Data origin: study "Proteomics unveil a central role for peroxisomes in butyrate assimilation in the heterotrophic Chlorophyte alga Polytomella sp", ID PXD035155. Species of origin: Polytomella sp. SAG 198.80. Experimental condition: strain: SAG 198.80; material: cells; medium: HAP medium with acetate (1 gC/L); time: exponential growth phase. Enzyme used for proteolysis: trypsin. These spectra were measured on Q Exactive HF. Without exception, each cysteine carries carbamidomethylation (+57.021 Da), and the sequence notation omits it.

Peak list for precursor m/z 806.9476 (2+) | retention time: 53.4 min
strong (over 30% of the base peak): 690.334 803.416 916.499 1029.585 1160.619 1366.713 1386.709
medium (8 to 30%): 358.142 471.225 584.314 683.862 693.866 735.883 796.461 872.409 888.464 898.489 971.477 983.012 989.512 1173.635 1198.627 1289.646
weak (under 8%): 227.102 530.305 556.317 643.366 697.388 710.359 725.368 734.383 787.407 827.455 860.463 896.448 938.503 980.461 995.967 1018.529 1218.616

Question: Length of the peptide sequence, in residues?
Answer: A total of 13 residues.

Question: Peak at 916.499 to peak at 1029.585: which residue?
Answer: The spacing of 113.086 matches leucine or isoleucine (L/I), whose residue mass is 113.084.

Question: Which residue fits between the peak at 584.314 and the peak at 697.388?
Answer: For a gap of 113.074, the match is leucine or isoleucine (L/I), with residue mass 113.084.

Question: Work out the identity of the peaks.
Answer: 530.305 is y4 | 690.334 is y5 +C | 803.416 is y6 +I | 916.499 is y7 +L | 1029.585 is y8 +I | 1160.619 is y9 +M | 1289.646 is y10 +E | 1386.709 is y11 +P | 693.866 is y11^2 | 584.314 is b5 | 697.388 is b6 +I | 556.317 is a5 | 227.102 is int(PE) | 358.142 is int(PEM) | 471.225 is int(LPEM)

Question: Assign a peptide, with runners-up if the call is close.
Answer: LLPEMILICQNLR (0.99)

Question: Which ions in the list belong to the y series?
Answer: y4, y5, y6, y7, y8, y9, y10 and y11.

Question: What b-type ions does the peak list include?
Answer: b5 and b6.

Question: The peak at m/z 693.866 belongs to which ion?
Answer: It is y11^2 at m/z 693.866: the last 11 residues (PEMILICQNLR), charge 2+.